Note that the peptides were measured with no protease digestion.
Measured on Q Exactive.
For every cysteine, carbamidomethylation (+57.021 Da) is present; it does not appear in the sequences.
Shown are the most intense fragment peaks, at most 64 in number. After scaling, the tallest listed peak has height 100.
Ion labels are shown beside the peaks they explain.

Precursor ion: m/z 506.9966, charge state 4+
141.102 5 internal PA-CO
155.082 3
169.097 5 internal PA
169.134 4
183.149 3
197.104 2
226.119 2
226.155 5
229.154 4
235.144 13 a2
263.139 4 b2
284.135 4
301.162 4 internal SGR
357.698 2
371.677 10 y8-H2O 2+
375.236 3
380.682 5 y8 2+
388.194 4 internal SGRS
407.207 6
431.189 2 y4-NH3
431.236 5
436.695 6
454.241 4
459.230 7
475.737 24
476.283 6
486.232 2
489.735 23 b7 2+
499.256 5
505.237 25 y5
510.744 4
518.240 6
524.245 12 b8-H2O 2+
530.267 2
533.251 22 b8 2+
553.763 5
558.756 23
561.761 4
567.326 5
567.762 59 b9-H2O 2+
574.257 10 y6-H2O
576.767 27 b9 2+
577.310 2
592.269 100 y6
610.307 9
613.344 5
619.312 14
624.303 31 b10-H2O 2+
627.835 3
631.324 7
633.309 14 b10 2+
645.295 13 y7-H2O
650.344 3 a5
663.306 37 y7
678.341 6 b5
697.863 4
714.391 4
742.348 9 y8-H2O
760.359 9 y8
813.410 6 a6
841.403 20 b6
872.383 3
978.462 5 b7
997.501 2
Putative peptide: YVCRVYHSSLPASGRSAD
Estimated probability: 0.99
Runners-up: none close
Modifications: only the fixed ones; Formula: C86H133N27O28S; Theoretical neutral mass: 2023.9534 Da; Matched intensity: 71%; Cleavages seen: 10 of 17; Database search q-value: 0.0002; Protein match: Tapasin (Tapbp, Q9R233); Position in protein: 383-400; Protein's organism: Mus musculus